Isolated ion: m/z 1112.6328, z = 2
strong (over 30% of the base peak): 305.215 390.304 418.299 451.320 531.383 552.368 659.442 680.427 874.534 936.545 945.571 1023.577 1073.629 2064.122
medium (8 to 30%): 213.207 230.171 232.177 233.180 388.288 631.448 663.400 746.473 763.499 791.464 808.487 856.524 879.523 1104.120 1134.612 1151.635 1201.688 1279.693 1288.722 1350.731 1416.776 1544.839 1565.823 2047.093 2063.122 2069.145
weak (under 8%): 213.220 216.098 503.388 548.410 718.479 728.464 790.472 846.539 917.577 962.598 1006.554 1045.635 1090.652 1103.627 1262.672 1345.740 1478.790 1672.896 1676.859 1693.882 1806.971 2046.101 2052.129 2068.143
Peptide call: [TMTpro]-LLQSQAQQSGAQQTK[TMTpro] (0.99)
Chemical formula: C82[13C]14H164N24[15N]4O31
Mass error: +1.9 ppm
Share of listed intensity explained: 83%
Protein's organism: Homo sapiens
Neutral mass: 2223.251 Da
Ions assigned:
- 216.098: int. QS
- 305.215: whole tag
- 390.304: a1
- 418.299: b1
- 451.320: y1
- 503.388: a2
- 531.383: b2
- 552.368: y2
- 631.448: a3
- 659.442: b3
- 663.400: y3-NH3
- 680.427: y3
- 718.479: a4
- 728.464: b4-H2O
- 746.473: b4
- 790.472: y4-H2O
- 791.464: y4-NH3
- 808.487: y4
- 846.539: a5
- 856.524: b5-H2O
- 874.534: b5
- 879.523: y5
- 917.577: a6
- 936.545: y6
- 945.571: b6
- 1006.554: y7-NH3
- 1023.577: y7
- 1045.635: a7
- 1073.629: b7
- 1103.627: prec-H2O++
- 1104.120: prec-NH3++
- 1134.612: y8-NH3
- 1151.635: y8
- 1201.688: b8
- 1262.672: y9-NH3
- 1279.693: y9
- 1288.722: b9
- 1345.740: b10
- 1350.731: y10
- 1416.776: b11
- 1478.790: y11
- 1544.839: b12
- 1565.823: y12
- 1672.896: b13
- 1676.859: y13-NH3
- 1693.882: y13
- 1806.971: y14

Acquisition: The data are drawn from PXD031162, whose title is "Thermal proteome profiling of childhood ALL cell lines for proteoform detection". This one is from Homo sapiens. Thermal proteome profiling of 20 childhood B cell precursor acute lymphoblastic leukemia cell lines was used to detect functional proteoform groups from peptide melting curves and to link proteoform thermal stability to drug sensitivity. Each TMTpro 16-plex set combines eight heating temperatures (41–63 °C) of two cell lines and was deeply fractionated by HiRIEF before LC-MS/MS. Recorded for this sample: material: cells; health: childhood B cell precursor acute lymphoblastic leukemia; extract: soluble protein after heat treatment; fraction: 56. For digestion, trypsin was used. Peptides were fragmented with HCD and the spectra were recorded on Q Exactive HF.